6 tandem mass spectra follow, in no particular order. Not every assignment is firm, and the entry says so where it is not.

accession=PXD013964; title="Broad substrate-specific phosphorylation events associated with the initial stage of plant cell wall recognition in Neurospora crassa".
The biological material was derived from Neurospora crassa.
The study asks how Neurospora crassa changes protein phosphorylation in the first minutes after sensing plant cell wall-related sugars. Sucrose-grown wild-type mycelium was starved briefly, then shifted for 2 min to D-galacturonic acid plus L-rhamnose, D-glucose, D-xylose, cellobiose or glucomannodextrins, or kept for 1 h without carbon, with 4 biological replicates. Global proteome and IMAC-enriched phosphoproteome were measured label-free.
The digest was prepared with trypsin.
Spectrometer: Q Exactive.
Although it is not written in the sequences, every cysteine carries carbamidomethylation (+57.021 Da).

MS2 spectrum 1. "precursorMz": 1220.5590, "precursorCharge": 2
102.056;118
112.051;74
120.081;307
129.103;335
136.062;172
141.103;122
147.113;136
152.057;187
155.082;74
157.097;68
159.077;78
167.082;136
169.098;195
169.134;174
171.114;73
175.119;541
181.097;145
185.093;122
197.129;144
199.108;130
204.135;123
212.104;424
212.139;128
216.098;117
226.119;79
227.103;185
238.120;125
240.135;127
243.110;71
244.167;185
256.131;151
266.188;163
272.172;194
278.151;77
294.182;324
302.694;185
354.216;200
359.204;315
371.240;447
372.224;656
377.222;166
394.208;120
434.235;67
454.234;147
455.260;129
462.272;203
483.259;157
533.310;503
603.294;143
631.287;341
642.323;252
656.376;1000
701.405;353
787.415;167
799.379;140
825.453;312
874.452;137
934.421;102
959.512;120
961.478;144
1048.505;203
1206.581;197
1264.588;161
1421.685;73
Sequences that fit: {"KSSIVS[+79.9663]ITT[+79.9663]VTQTYEPADSPR": "doubtful", "KSSIVSIT[+79.9663]T[+79.9663]VTQTYEPADSPR": "doubtful", "KSS[+79.9663]IVSITT[+79.9663]VTQTYEPADSPR": "doubtful", "KSS[+79.9663]IVS[+79.9663]ITTVTQTYEPADSPR": "doubtful"}
Marked peaks (first sequence):
102.056;118 <imm E>
112.051;74 <?>
120.081;307 <?>
129.103;335 <?>
136.062;172 <?>
141.103;122 <?>
147.113;136 <?>
152.057;187 <?>
155.082;74 <?>
157.097;68 <?>
159.077;78 <?>
167.082;136 <?>
169.098;195 <?>
169.134;174 <?>
171.114;73 <?>
175.119;541 <y1+>
181.097;145 <?>
185.093;122 <?>
197.129;144 <?>
199.108;130 <b2-NH3+>
204.135;123 <?>
212.104;424 <?>
212.139;128 <?>
216.098;117 <?>
226.119;79 <?>
227.103;185 <?>
238.120;125 <?>
240.135;127 <?>
243.110;71 <?>
244.167;185 <?>
256.131;151 <?>
266.188;163 <?>
272.172;194 <y2+>
278.151;77 <?>
294.182;324 <?>
302.694;185 <?>
354.216;200 <?>
359.204;315 <y3+>
371.240;447 <?>
372.224;656 <?>
377.222;166 <?>
394.208;120 <?>
434.235;67 <?>
454.234;147 <?>
455.260;129 <?>
462.272;203 <?>
483.259;157 <?>
533.310;503 <?>
603.294;143 <?>
631.287;341 <?>
642.323;252 <y6+>
656.376;1000 <?>
701.405;353 <?>
787.415;167 <?>
799.379;140 <?>
825.453;312 <?>
874.452;137 <?>
934.421;102 <y8+>
959.512;120 <?>
961.478;144 <?>
1048.505;203 <?>
1206.581;197 <?>
1264.588;161 <y11+>
1421.685;73 <?>

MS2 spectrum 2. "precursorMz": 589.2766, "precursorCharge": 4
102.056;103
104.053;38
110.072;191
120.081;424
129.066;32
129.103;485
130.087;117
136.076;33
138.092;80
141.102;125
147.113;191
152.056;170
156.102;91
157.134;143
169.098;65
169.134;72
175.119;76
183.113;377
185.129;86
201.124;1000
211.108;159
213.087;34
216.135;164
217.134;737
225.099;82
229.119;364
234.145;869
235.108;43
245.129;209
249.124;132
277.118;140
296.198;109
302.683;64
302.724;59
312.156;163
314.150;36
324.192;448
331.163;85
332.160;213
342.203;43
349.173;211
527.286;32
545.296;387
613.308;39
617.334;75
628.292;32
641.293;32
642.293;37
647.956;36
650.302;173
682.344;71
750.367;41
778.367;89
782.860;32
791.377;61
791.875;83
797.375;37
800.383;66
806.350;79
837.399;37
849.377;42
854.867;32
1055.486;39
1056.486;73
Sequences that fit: {"EVLAPFSMSHTNGRTT[+79.9663]PVDSK": "tentative", "EVLAPFS[+79.9663]MSHTNGRTTPVDSK": "doubtful", "EVLAPFSMSHT[+79.9663]NGRTTPVDSK": "doubtful", "EVLAPFSMSHTNGRT[+79.9663]TPVDSK": "doubtful"}
Marked peaks (first sequence):
102.056;103 <a1+>
104.053;38 <imm M>
110.072;191 <imm H>
120.081;424 <imm F>
129.066;32 <?>
129.103;485 <y1-H2O+>
130.087;117 <y1-NH3+>
136.076;33 <?>
138.092;80 <?>
141.102;125 <int AP-CO>
147.113;191 <y1+>
152.056;170 <?>
156.102;91 <?>
157.134;143 <int LA-CO>
169.098;65 <int AP>
169.134;72 <?>
175.119;76 <?>
183.113;377 <?>
185.129;86 <int LA>
201.124;1000 <a2+>
211.108;159 <b2-H2O+>
213.087;34 <?>
216.135;164 <y2-H2O+>
217.134;737 <int PF-CO>
225.099;82 <int SH>
229.119;364 <b2+>
234.145;869 <y2+>
235.108;43 <int FS>
245.129;209 <int PF>
249.124;132 <?>
277.118;140 <?>
296.198;109 <?>
302.683;64 <?>
302.724;59 <?>
312.156;163 <int PVD>
314.150;36 <int PFS-H2O>
324.192;448 <b3-H2O+>
331.163;85 <y3-H2O+>
332.160;213 <int PFS>
342.203;43 <b3+>
349.173;211 <y3+>
527.286;32 <y5-H2O+>
545.296;387 <y5+>
613.308;39 <?>
617.334;75 <?>
628.292;32 <y11++>
641.293;32 <?>
642.293;37 <?>
647.956;36 <y17+++>
650.302;173 <?>
682.344;71 <?>
750.367;41 <?>
778.367;89 <?>
782.860;32 <?>
791.377;61 <?>
791.875;83 <?>
797.375;37 <?>
800.383;66 <y15-H3PO4++>
806.350;79 <?>
837.399;37 <?>
849.377;42 <y15++>
854.867;32 <?>
1055.486;39 <?>
1056.486;73 <?>

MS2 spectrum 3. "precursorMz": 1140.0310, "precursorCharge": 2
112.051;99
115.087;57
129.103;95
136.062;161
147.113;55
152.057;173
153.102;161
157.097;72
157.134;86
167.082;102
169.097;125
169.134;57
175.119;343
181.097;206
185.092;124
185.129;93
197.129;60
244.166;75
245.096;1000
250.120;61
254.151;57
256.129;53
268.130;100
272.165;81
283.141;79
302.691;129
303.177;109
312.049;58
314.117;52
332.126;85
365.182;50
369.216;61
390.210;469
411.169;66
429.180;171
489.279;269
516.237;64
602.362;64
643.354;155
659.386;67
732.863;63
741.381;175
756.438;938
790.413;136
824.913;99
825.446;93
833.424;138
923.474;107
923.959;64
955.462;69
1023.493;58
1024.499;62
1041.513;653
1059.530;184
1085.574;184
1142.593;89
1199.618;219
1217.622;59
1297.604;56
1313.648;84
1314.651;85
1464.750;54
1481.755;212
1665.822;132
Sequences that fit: {"AISPM[+15.9949]PSPANGGPYS[+79.9663]PGLVSQR": "confident"}
Bonds covered: 11 of 21
Marked peaks:
112.051;99 <?>
115.087;57 <?>
129.103;95 <?>
136.062;161 <?>
147.113;55 <?>
152.057;173 <?>
153.102;161 <?>
157.097;72 <int SP-CO>
157.134;86 <a2+>
167.082;102 <int SP-H2O>
169.097;125 <int PA>
169.134;57 <?>
175.119;343 <y1+>
181.097;206 <?>
185.092;124 <int SP>
185.129;93 <b2+>
197.129;60 <?>
244.166;75 <a3+>
245.096;1000 <int PM[+15.9949]>
250.120;61 <?>
254.151;57 <b3-H2O+>
256.129;53 <int SPA>
268.130;100 <?>
272.165;81 <b3+>
283.141;79 <int PAN>
302.691;129 <?>
303.177;109 <y2+>
312.049;58 <?>
314.117;52 <int SPM[+15.9949]-H2O>
332.126;85 <int SPM[+15.9949]>
365.182;50 <?>
369.216;61 <b4+>
390.210;469 <y3+>
411.169;66 <?>
429.180;171 <int SPM[+15.9949]P>
489.279;269 <y4+>
516.237;64 <?>
602.362;64 <y5+>
643.354;155 <?>
659.386;67 <y6+>
732.863;63 <?>
741.381;175 <y15-H3PO4++>
756.438;938 <y7+>
790.413;136 <?>
824.913;99 <?>
825.446;93 <?>
833.424;138 <y17-H3PO4++>
923.474;107 <?>
923.959;64 <?>
955.462;69 <y19-H3PO4++>
1023.493;58 <?>
1024.499;62 <?>
1041.513;653 <?>
1059.530;184 <?>
1085.574;184 <y10-H3PO4+>
1142.593;89 <y11-H3PO4+>
1199.618;219 <y12-H3PO4+>
1217.622;59 <?>
1297.604;56 <y12+>
1313.648;84 <y13-H3PO4+>
1314.651;85 <y13-H3PO4+ isotope>
1464.750;54 <?>
1481.755;212 <y15-H3PO4+>
1665.822;132 <y17-H3PO4+>

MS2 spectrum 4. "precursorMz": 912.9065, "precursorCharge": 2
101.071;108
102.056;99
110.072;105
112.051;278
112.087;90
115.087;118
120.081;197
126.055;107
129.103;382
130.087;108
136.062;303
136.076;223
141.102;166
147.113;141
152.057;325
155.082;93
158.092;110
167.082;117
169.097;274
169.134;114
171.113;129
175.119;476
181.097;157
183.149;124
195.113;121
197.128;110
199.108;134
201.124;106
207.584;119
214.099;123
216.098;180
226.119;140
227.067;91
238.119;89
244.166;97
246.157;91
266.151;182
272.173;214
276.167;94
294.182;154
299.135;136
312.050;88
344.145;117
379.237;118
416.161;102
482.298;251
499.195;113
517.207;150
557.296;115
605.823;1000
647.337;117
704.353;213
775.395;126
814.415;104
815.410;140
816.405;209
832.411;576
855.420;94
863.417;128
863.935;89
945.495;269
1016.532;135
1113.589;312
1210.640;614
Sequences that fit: {"S[+79.9663]MTNTPPALGAGGMVNAR": "doubtful", "SMTNT[+79.9663]PPALGAGGMVNAR": "doubtful", "SMT[+79.9663]NTPPALGAGGMVNAR": "doubtful"}
Marked peaks (first sequence):
101.071;108 <?>
102.056;99 <?>
110.072;105 <?>
112.051;278 <?>
112.087;90 <imm R-NH3>
115.087;118 <?>
120.081;197 <?>
126.055;107 <?>
129.103;382 <?>
130.087;108 <?>
136.062;303 <?>
136.076;223 <?>
141.102;166 <?>
147.113;141 <?>
152.057;325 <?>
155.082;93 <?>
158.092;110 <y1-NH3+>
167.082;117 <?>
169.097;274 <?>
169.134;114 <?>
171.113;129 <?>
175.119;476 <y1+>
181.097;157 <?>
183.149;124 <?>
195.113;121 <?>
197.128;110 <?>
199.108;134 <?>
201.124;106 <?>
207.584;119 <?>
214.099;123 <?>
216.098;180 <?>
226.119;140 <?>
227.067;91 <?>
238.119;89 <?>
244.166;97 <?>
246.157;91 <y2+>
266.151;182 <int PPA>
272.173;214 <?>
276.167;94 <?>
294.182;154 <?>
299.135;136 <?>
312.050;88 <?>
344.145;117 <?>
379.237;118 <int PPAL>
416.161;102 <b4-H3PO4+>
482.298;251 <?>
499.195;113 <?>
517.207;150 <b5-H3PO4+>
557.296;115 <y12++>
605.823;1000 <y13++>
647.337;117 <y6+>
704.353;213 <y7+>
775.395;126 <y8+>
814.415;104 <?>
815.410;140 <?>
816.405;209 <?>
832.411;576 <y9+>
855.420;94 <?>
863.417;128 <?>
863.935;89 <?>
945.495;269 <y10+>
1016.532;135 <y11+>
1113.589;312 <y12+>
1210.640;614 <y13+>

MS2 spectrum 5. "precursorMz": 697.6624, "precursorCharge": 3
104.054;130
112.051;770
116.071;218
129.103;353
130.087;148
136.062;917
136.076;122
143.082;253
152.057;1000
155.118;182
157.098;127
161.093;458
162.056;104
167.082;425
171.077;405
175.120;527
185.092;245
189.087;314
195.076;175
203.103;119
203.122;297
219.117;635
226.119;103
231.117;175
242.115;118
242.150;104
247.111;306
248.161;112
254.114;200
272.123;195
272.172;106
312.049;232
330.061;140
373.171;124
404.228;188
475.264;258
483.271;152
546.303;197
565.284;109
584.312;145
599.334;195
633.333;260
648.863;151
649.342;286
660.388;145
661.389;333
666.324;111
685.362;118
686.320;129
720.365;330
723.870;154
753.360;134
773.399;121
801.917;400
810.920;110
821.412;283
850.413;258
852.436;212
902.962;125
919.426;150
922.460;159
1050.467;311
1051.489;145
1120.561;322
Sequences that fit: {"TSTTGVSRT[+79.9663]PTTTSSAASAAR": "leaning", "TSTTGVS[+79.9663]RTPTTTSSAASAAR": "doubtful"}
Marked peaks (first sequence):
104.054;130 <?>
112.051;770 <?>
116.071;218 <?>
129.103;353 <?>
130.087;148 <?>
136.062;917 <?>
136.076;122 <?>
143.082;253 <?>
152.057;1000 <?>
155.118;182 <?>
157.098;127 <?>
161.093;458 <a2+>
162.056;104 <?>
167.082;425 <?>
171.077;405 <b2-H2O+>
175.120;527 <y1+>
185.092;245 <?>
189.087;314 <b2+>
195.076;175 <?>
203.103;119 <?>
203.122;297 <?>
219.117;635 <?>
226.119;103 <?>
231.117;175 <?>
242.115;118 <?>
242.150;104 <?>
247.111;306 <?>
248.161;112 <?>
254.114;200 <?>
272.123;195 <b3-H2O+>
272.172;106 <?>
312.049;232 <?>
330.061;140 <?>
373.171;124 <b4-H2O+>
404.228;188 <y4+>
475.264;258 <y5+>
483.271;152 <?>
546.303;197 <y6+>
565.284;109 <?>
584.312;145 <?>
599.334;195 <?>
633.333;260 <y7+>
648.863;151 <?>
649.342;286 <?>
660.388;145 <?>
661.389;333 <?>
666.324;111 <?>
685.362;118 <?>
686.320;129 <b13++>
720.365;330 <y8+>
723.870;154 <y15-H3PO4++>
753.360;134 <?>
773.399;121 <y16-H3PO4++>
801.917;400 <y17-H3PO4++>
810.920;110 <?>
821.412;283 <y9+>
850.413;258 <?>
852.436;212 <y18-H3PO4++>
902.962;125 <y19-H3PO4++>
919.426;150 <?>
922.460;159 <y10+>
1050.467;311 <b10-H2O+>
1051.489;145 <?>
1120.561;322 <y12+>

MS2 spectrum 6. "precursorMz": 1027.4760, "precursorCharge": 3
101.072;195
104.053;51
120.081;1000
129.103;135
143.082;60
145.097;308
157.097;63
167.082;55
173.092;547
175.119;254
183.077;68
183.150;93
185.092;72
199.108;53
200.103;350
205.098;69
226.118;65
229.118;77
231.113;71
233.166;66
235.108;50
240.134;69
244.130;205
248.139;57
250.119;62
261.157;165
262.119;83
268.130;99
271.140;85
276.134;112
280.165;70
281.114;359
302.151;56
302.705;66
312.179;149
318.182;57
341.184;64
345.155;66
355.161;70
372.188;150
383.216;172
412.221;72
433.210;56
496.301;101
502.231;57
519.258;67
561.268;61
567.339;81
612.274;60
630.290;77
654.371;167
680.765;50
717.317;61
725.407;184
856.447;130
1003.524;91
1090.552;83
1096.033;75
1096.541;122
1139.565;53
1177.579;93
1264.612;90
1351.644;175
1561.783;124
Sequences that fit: {"TAAQFSVSPSTFQS[+79.9663]PISSSSFMASALAHR": "leaning", "TAAQFSVSPS[+79.9663]TFQSPISSSSFMASALAHR": "doubtful", "TAAQFSVS[+79.9663]PSTFQSPISSSSFMASALAHR": "doubtful", "TAAQFSVSPST[+79.9663]FQSPISSSSFMASALAHR": "doubtful"}
Marked peaks (first sequence):
101.072;195 <imm Q>
104.053;51 <imm M>
120.081;1000 <imm F>
129.103;135 <?>
143.082;60 <int AA>
145.097;308 <a2+>
157.097;63 <int SP-CO>
167.082;55 <int SP-H2O>
173.092;547 <b2+>
175.119;254 <y1+>
183.077;68 <?>
183.150;93 <?>
185.092;72 <int SP>
199.108;53 <?>
200.103;350 <int AQ>
205.098;69 <?>
226.118;65 <b3-H2O+>
229.118;77 <?>
231.113;71 <?>
233.166;66 <?>
235.108;50 <int FS>
240.134;69 <?>
244.130;205 <b3+>
248.139;57 <int QF-CO>
250.119;62 <?>
261.157;165 <?>
262.119;83 <?>
268.130;99 <?>
271.140;85 <int AAQ>
276.134;112 <int QF>
280.165;70 <?>
281.114;359 <?>
302.151;56 <?>
302.705;66 <?>
312.179;149 <y2+>
318.182;57 <?>
341.184;64 <?>
345.155;66 <?>
355.161;70 <b4-NH3+>
372.188;150 <b4+>
383.216;172 <y3+>
412.221;72 <?>
433.210;56 <int PSTF>
496.301;101 <y4+>
502.231;57 <b5-NH3+>
519.258;67 <b5+>
561.268;61 <int PSTFQ>
567.339;81 <y5+>
612.274;60 <?>
630.290;77 <?>
654.371;167 <y6+>
680.765;50 <?>
717.317;61 <?>
725.407;184 <y7+>
856.447;130 <y8+>
1003.524;91 <y9+>
1090.552;83 <y10+>
1096.033;75 <y21-H3PO4++>
1096.541;122 <y21-H3PO4++ isotope>
1139.565;53 <?>
1177.579;93 <y11+>
1264.612;90 <y12+>
1351.644;175 <y13+>
1561.783;124 <y15+>